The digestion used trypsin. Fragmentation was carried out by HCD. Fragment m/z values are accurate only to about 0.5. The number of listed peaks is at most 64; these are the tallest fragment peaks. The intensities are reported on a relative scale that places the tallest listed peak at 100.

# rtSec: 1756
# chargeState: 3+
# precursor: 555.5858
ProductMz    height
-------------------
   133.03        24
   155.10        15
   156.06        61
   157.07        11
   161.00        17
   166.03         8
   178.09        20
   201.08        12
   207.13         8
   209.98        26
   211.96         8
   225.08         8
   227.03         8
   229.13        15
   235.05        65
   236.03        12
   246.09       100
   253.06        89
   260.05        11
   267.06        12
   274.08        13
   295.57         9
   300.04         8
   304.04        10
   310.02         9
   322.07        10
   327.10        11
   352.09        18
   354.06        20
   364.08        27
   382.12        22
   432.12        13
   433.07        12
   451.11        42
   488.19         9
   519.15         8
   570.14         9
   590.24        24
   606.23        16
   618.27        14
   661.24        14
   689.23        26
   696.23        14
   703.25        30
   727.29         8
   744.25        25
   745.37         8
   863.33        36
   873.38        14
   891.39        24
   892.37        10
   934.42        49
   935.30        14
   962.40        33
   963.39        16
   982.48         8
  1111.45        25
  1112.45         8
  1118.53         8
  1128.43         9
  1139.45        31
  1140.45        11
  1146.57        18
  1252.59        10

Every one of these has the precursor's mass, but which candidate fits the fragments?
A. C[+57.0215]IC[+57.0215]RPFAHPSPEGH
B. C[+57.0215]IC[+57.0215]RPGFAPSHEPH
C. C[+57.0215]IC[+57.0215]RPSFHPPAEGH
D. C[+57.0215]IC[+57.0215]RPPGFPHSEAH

B

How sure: 0.99
Peak labels: 156.06 y1 | 253.06 y2 | 382.12 y3 | 519.15 y4 | 260.05 y4^2 | 606.23 y5 | 703.25 y6 | 352.09 y6^2 | 327.10 y9^3 | 696.23 y12^2 | 274.08 b2 | 590.24 b4 | 295.57 b4^2 | 744.25 b6 | 891.39 b7 | 962.40 b8 | 1146.57 b10 | 235.05 y2-18 | 727.29 b6-17 | 873.38 b7-18 | 1128.43 b10-18 | 133.03 a1 | 246.09 a2 | 745.37 b6 13C | 892.37 b7 13C | 963.39 b8 13C